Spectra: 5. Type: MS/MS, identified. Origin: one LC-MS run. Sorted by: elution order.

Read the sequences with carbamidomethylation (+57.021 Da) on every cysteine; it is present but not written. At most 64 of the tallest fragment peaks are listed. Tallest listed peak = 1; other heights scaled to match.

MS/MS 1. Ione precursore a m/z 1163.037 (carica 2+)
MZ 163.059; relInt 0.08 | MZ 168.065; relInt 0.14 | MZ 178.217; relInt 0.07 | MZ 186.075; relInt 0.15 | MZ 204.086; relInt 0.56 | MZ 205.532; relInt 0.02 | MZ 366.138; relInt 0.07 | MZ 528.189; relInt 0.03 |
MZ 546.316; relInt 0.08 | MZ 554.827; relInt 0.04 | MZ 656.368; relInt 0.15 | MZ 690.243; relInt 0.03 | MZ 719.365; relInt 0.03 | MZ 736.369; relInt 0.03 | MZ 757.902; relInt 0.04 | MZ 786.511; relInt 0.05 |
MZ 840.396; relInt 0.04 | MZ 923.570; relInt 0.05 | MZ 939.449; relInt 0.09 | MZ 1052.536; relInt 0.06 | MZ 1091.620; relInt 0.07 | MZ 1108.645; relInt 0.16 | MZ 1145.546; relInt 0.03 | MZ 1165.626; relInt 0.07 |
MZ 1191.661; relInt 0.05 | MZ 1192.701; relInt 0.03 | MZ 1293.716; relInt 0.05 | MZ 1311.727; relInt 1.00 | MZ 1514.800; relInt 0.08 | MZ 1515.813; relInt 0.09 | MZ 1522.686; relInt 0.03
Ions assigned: HexNAc-2H2O 168.065 | HexNAc-H2O 186.075 | HexNAc 204.086 | HexHexNAc 366.138 | Hex2HexNAc 528.189 | Y0(2+) 554.827 | Y1(2+) 656.368 | b8 736.369 | Y2(2+) 757.902 | y8 786.511 | y9 923.570 | Y0 1108.645 | Y1 1311.727 | Y2 1514.800 | Y2 iso1 1515.813
Proposed peptides:
1) AN(HexNAc2Hex5)HSGAVVLLK [strong]
Share of listed intensity explained: 76%; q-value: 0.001; Protein: Integrin alpha-6 (ITGA6, P23229); Protein positions: 322-332

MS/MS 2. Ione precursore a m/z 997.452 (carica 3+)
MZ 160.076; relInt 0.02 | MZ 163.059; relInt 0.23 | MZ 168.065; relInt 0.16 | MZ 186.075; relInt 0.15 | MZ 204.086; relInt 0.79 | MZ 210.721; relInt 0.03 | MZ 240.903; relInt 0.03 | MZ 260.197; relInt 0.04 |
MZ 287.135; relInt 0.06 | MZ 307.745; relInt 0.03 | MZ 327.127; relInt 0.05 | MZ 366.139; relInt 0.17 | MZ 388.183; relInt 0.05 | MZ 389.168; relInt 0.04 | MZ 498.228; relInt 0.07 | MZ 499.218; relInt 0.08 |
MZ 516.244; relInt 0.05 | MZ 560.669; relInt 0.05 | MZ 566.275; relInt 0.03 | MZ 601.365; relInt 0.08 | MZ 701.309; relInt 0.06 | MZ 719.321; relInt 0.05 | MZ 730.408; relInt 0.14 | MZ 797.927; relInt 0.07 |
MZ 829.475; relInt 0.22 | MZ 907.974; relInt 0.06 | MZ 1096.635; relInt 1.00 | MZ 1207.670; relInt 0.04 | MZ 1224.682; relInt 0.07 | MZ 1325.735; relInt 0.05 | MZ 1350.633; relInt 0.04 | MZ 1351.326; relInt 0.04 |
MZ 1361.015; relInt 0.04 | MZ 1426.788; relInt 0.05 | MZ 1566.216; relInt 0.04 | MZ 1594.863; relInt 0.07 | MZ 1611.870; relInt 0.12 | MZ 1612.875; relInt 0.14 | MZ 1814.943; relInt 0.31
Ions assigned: HexNAc-2H2O 168.065 | HexNAc-H2O 186.075 | HexNAc 204.086 | y2 260.197 | b3 287.135 | HexHexNAc 366.139 | b4 388.183 | b5-18 498.228 | b5-17 499.218 | b5 516.244 | y6 601.365 | y7 730.408 | y8 829.475 | Y1(2+) 907.974 | y11 1096.635 | y12-17 1207.670 | y12 1224.682 | y13 1325.735 | y14 1426.788 | Y0 1611.870 | Y0 iso1 1612.875 | Y1 1814.943
Proposed peptides:
1) AN(HexNAc2Hex6)TTQPGIVEGGQVLK [strong]
Share of listed intensity explained: 81%; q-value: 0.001; Protein: Integrin alpha-V (ITGAV, P06756); Protein positions: 73-88

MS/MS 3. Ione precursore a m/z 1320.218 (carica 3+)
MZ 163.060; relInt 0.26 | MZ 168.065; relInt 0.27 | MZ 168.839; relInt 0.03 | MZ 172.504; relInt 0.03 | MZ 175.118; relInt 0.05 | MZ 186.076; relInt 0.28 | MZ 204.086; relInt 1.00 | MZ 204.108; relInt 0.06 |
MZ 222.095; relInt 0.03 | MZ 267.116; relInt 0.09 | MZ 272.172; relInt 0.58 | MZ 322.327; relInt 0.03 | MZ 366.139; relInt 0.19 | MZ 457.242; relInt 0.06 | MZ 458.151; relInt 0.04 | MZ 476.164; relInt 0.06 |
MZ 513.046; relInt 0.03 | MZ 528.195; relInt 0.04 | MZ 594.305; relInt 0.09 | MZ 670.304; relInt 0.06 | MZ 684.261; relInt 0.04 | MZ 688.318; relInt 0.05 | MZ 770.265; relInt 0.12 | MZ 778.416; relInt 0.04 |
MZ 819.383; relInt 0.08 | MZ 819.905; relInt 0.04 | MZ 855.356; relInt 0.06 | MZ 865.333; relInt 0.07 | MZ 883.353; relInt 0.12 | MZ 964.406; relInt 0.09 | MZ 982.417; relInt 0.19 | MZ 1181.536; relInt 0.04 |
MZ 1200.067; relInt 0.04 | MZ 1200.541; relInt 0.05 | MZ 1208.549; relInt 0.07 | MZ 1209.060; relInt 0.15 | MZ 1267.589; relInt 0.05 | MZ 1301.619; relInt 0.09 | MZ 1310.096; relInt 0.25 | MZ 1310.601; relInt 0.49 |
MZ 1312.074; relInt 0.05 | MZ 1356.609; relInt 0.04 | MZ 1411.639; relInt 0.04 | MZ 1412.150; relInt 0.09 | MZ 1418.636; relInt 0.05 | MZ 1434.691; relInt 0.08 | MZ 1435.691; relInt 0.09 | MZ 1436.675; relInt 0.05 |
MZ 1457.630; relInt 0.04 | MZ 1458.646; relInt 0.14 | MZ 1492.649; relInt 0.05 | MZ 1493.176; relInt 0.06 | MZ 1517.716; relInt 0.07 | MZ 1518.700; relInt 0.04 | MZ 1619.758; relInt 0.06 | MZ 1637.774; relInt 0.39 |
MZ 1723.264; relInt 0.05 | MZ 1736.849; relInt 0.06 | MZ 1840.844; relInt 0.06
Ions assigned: HexNAc-2H2O 168.065 | HexNAc-H2O 186.076 | HexNAc 204.086 | a2 267.116 | HexHexNAc 366.139 | y3 457.242 | Hex2HexNAc 528.195 | y4 594.305 | b7 770.265 | y6 778.416 | a8 855.356 | b8-18 865.333 | b8 883.353 | b9-18 964.406 | b9 982.417 | Y0(2+) 1208.549 | Y0(2+) iso1 1209.060 | Y1(2+) 1310.096 | Y1(2+) iso1 1310.601 | Y2(2+) 1411.639 | Y2(2+) iso1 1412.150 | y12 1434.691 | y12 iso1 1435.691 | Y3(2+) 1492.649
Proposed peptides:
1) MYSEGSDIVPQSN(HexNAc2Hex7)ETALHYFK via the M+2 peak [strong]
Share of listed intensity explained: 58%; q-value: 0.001; Protein: Protein sel-1 homolog 1 (SEL1L, Q9UBV2); Protein positions: 419-439

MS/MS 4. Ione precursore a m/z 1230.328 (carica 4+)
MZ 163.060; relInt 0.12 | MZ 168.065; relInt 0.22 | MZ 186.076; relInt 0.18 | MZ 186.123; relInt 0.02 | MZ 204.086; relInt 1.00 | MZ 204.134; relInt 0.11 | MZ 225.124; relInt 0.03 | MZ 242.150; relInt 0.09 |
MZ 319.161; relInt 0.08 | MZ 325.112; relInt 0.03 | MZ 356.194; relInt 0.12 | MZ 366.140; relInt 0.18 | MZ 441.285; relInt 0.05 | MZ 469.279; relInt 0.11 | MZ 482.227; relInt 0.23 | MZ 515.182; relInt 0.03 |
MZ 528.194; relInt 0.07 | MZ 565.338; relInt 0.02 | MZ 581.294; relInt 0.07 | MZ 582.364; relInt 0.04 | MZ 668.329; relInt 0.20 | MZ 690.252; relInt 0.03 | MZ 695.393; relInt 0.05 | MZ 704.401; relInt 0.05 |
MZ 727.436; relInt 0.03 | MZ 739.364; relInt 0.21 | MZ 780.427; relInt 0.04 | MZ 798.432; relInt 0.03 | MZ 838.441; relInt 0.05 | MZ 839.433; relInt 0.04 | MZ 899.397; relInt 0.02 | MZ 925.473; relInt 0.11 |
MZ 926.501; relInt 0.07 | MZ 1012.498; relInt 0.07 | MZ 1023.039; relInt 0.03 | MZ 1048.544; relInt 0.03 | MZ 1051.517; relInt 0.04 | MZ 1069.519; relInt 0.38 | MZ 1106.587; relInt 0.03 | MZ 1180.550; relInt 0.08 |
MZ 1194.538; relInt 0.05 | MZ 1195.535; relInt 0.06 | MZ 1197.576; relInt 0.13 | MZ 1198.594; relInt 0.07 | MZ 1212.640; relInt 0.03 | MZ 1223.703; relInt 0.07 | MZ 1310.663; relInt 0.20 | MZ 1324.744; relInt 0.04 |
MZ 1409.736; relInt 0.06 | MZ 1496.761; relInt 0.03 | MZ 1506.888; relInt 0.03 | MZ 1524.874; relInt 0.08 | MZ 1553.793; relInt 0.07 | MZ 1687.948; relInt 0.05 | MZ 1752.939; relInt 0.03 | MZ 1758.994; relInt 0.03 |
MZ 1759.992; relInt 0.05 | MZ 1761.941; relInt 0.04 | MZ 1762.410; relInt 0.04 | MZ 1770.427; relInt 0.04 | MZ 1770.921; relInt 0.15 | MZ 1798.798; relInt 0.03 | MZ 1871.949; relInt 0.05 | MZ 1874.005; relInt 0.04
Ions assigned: HexNAc-2H2O 168.065 | HexNAc-H2O 186.076 | y2-18 186.123 | HexNAc 204.086 | y2 204.134 | b2-17 225.124 | b2 242.150 | y3 319.161 | b3 356.194 | HexHexNAc 366.140 | a4 441.285 | b4 469.279 | y4 482.227 | Hex2HexNAc 528.194 | b5-17 565.338 | y5 581.294 | b5 582.364 | y6 668.329 | b13-18(2+) 704.401 | y7 739.364 | b7-18 780.427 | b7 798.432 | y8 838.441 | y9 925.473 | y10 1012.498 | y11-18 1051.517 | y11 1069.519 | b21-18(2+) 1106.587 | y12-17 1180.550 | y12 1197.576 | b11 1223.703 | y13 1310.663 | b12 1324.744 | y14 1409.736 | y15 1496.761 | b14 1524.874 | y16 1553.793 | b15 1687.948 | b16 1758.994 | b16 iso1 1759.992 | Y0(2+) 1770.427 | Y0(2+) iso1 1770.921 | Y1(2+) 1871.949
Proposed peptides:
1) IQNILSEKPTVTTVYANN(HexNAc2Hex6)GSVLQGSSVASVYDGK [strong]
Share of listed intensity explained: 84%; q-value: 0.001; Protein: Serum paraoxonase/arylesterase 2 (PON2, Q15165); Protein positions: 306-339

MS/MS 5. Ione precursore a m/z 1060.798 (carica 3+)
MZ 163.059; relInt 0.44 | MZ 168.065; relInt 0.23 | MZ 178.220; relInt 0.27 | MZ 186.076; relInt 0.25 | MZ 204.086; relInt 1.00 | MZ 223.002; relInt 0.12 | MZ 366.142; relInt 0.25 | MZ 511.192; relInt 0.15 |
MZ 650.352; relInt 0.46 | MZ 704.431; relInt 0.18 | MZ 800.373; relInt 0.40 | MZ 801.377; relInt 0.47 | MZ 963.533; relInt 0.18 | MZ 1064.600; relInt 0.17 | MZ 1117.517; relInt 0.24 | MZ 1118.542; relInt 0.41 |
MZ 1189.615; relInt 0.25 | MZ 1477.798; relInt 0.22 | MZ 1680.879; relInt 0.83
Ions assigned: HexNAc-2H2O 168.065 | HexNAc-H2O 186.076 | HexNAc 204.086 | HexHexNAc 366.142 | y6 650.352 | y9 963.533 | y10 1064.600 | Y0 1477.798 | Y1 1680.879
Proposed peptides:
1) LN(HexNAc2Hex8)WTSLLPASFTK [strong]
Share of listed intensity explained: 55%; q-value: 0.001; Protein: Neutral cholesterol ester hydrolase 1 (NCEH1, Q6PIU2); Protein positions: 286-298

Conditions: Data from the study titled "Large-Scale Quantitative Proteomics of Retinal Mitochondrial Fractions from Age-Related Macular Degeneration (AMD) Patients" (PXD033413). The analysed material came from Homo sapiens. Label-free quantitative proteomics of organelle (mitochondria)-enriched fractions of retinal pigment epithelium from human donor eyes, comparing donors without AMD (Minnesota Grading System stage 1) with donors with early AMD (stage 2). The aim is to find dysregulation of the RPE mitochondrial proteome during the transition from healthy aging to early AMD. The sample: material: retinal pigment epithelium, organelle-enriched fraction; clinical group: no AMD (Minnesota Grading System stage 1). Proteins were proteolysed with trypsin. Instrument for these spectra: Orbitrap Fusion Lumos.